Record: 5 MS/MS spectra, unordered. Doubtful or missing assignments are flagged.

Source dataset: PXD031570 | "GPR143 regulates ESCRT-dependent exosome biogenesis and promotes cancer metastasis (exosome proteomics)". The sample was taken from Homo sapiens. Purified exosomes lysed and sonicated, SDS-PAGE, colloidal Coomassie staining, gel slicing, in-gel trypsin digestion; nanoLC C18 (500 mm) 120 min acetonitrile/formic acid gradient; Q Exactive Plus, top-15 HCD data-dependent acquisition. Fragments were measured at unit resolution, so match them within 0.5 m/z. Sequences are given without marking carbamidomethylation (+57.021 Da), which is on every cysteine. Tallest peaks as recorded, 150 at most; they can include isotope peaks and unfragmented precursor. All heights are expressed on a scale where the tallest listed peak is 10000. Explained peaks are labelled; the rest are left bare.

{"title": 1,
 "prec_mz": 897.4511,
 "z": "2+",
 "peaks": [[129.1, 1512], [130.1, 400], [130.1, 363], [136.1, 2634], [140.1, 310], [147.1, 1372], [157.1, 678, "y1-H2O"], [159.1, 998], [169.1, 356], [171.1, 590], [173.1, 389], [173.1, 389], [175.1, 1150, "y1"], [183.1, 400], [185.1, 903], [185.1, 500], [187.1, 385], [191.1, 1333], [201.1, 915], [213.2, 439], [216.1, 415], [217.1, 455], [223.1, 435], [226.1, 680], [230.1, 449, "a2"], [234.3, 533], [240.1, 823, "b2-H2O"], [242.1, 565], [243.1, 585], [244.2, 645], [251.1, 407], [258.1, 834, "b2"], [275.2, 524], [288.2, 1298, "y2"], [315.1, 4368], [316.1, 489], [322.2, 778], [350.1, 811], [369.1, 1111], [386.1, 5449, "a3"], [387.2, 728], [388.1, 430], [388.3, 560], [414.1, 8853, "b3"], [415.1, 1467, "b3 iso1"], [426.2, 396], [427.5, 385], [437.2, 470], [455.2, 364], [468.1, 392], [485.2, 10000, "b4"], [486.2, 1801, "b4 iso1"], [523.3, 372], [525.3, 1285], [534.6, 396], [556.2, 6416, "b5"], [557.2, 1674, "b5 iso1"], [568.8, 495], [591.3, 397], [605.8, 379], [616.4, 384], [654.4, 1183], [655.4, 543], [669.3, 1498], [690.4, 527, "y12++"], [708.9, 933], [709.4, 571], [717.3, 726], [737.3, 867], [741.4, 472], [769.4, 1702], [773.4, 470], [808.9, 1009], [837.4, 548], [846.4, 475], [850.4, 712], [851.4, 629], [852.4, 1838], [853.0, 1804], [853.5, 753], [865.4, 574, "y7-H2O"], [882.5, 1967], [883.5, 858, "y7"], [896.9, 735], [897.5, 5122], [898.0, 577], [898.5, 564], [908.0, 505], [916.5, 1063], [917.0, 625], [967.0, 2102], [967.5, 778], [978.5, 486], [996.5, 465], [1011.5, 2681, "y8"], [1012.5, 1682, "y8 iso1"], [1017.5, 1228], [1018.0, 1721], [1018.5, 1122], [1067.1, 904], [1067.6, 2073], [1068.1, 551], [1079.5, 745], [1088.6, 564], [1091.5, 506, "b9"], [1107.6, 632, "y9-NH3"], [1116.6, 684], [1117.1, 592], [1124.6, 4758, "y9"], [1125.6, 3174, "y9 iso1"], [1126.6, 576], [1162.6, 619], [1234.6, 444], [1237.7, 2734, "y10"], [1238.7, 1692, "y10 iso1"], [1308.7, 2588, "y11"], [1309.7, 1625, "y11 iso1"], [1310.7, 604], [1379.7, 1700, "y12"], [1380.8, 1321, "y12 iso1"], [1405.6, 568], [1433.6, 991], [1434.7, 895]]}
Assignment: EQRAAILQT[Phospho]EVDALR at M+1
Estimated confidence: almost certain, 99%
Close rivals: none
Bonds covered: 10 of 14

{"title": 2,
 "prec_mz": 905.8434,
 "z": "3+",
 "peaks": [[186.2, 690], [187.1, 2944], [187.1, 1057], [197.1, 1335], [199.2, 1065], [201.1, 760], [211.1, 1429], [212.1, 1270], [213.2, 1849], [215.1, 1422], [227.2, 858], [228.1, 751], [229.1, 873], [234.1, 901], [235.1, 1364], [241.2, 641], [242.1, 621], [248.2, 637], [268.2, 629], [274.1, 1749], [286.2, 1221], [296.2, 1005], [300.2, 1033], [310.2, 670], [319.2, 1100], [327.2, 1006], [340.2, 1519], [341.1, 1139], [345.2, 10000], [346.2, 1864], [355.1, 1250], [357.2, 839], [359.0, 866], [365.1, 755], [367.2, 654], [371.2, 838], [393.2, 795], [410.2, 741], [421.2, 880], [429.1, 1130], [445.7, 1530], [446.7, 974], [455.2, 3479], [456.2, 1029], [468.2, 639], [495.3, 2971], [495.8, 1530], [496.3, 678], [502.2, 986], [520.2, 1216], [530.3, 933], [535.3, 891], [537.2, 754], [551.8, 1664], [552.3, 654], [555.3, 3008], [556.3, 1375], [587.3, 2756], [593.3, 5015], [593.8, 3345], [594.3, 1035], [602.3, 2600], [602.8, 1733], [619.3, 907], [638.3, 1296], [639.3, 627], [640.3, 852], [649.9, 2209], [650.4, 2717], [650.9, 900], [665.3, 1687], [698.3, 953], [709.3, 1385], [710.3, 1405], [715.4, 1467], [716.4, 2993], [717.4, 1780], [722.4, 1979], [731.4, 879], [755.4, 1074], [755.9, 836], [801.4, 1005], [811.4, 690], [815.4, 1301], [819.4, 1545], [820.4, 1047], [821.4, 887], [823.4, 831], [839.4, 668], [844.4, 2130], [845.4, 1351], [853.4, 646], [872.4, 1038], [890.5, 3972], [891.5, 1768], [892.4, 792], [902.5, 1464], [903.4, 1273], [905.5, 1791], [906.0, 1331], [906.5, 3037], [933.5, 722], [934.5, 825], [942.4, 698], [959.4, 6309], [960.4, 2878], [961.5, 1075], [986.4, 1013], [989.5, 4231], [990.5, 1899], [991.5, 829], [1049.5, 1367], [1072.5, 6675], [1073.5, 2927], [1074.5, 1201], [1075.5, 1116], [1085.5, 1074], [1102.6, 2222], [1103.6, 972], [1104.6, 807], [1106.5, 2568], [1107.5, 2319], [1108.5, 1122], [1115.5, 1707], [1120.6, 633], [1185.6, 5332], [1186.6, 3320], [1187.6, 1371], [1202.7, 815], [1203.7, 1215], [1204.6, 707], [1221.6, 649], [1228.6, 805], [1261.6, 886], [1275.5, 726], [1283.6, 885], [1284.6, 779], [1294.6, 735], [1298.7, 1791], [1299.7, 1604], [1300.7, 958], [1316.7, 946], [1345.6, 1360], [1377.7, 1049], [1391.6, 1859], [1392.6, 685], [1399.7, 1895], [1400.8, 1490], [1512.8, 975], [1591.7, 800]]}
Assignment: no reliable match

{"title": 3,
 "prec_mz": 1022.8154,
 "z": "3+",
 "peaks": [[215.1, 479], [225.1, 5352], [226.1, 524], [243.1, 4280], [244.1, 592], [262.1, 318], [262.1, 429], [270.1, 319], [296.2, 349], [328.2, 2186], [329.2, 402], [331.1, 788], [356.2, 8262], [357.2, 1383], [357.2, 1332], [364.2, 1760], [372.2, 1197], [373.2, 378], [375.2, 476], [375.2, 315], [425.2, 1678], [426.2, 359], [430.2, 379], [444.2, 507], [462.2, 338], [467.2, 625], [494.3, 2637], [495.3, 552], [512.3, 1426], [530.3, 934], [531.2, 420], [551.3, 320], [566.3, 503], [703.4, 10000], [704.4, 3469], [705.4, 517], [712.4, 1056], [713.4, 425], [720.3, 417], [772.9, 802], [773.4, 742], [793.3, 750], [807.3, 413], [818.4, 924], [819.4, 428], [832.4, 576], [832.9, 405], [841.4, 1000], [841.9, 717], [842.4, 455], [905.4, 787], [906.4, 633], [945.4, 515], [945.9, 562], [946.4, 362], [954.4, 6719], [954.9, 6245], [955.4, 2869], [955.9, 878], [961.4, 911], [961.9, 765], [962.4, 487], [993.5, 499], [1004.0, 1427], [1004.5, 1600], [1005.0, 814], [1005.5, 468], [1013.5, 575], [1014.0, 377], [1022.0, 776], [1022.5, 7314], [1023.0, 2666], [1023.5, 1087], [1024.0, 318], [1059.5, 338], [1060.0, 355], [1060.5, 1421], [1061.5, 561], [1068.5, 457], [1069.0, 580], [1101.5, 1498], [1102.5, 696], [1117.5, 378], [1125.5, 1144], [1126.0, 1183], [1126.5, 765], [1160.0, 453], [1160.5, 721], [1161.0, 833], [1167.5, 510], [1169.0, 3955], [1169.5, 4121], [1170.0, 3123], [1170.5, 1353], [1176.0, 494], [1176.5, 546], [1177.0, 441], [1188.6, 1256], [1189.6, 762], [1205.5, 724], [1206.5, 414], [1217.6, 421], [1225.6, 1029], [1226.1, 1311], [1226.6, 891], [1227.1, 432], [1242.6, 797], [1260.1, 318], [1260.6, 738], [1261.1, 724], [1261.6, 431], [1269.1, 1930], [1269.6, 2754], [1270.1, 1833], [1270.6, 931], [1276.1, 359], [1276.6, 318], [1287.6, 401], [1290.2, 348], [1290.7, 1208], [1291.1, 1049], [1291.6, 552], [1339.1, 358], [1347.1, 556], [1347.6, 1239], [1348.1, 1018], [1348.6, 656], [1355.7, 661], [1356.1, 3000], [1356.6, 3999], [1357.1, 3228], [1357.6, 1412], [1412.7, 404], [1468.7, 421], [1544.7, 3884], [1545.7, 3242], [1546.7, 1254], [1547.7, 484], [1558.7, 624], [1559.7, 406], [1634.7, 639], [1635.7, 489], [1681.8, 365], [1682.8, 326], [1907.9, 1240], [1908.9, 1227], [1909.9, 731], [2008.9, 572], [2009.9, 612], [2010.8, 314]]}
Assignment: unassigned

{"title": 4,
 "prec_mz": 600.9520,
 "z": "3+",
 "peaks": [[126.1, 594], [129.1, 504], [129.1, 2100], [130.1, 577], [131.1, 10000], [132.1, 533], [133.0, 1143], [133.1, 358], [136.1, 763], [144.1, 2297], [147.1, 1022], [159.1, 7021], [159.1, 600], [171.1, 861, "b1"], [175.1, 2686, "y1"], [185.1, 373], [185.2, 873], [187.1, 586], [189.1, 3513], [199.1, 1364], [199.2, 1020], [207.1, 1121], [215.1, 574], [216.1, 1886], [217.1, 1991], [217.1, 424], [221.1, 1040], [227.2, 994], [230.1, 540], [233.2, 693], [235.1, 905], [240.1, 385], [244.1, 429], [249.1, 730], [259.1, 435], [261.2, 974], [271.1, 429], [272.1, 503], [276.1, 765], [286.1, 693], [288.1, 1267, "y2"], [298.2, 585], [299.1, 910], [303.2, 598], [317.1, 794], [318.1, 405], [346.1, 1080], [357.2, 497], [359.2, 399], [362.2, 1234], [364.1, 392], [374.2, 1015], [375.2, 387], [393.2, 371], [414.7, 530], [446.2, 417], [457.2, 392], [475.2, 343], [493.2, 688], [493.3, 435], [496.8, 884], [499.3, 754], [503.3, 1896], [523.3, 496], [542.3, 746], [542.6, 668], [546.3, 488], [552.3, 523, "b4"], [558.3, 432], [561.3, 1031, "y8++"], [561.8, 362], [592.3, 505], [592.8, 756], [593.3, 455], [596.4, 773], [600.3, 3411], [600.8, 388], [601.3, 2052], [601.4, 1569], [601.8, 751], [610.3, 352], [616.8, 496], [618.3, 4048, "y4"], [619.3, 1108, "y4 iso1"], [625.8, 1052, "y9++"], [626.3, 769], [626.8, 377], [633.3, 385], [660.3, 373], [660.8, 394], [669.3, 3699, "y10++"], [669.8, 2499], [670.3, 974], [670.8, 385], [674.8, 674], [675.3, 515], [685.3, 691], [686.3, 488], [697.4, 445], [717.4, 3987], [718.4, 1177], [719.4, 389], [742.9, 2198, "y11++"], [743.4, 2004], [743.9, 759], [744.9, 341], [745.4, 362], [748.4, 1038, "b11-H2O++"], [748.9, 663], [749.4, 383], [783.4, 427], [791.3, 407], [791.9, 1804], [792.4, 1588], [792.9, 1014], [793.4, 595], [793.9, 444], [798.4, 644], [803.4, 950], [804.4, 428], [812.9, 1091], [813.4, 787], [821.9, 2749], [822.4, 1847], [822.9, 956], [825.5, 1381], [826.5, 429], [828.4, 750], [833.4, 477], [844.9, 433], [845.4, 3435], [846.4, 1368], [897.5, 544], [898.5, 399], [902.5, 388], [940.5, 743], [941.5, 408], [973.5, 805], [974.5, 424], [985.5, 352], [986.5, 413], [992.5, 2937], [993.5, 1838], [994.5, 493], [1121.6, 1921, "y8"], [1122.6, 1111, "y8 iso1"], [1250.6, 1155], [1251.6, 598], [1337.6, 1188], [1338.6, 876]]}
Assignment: [Acetyl]-QFFSKKM[Oxidation]DLSY[Phospho]IR
Estimated confidence: almost certain, 98%
Close rivals: none
Precursor error: +1.3 ppm
Bonds covered: 8 of 12

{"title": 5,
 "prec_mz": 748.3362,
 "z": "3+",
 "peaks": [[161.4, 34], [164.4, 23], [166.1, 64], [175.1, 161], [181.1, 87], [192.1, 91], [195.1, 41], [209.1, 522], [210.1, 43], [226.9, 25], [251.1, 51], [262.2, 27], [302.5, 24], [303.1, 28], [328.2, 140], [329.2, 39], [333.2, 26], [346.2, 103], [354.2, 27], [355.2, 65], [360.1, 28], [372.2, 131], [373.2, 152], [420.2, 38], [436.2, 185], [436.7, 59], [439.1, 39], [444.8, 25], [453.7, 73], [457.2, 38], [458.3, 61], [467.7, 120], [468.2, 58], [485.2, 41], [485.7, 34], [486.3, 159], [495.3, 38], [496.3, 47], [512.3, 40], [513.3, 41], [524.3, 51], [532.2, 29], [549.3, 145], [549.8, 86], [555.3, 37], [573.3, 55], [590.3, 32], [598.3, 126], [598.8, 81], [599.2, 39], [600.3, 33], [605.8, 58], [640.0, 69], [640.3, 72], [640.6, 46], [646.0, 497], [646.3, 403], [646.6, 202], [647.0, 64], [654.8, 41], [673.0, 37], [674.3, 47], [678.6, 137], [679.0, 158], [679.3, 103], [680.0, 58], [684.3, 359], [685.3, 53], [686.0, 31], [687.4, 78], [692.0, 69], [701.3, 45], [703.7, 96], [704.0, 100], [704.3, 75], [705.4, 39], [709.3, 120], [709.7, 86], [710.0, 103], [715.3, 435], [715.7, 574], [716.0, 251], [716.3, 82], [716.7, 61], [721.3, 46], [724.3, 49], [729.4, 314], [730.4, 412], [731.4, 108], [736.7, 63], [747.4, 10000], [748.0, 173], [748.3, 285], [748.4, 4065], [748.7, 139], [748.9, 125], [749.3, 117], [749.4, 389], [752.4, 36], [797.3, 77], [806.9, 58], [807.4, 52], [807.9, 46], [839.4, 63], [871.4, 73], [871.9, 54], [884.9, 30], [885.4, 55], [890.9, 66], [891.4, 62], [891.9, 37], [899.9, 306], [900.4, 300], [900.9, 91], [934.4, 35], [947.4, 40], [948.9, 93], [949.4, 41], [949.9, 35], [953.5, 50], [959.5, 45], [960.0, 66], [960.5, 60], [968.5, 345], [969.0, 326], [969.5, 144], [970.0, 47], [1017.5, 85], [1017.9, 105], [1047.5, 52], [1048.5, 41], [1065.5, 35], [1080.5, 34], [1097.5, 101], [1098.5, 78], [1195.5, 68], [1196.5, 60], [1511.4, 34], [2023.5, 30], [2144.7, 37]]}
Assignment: none found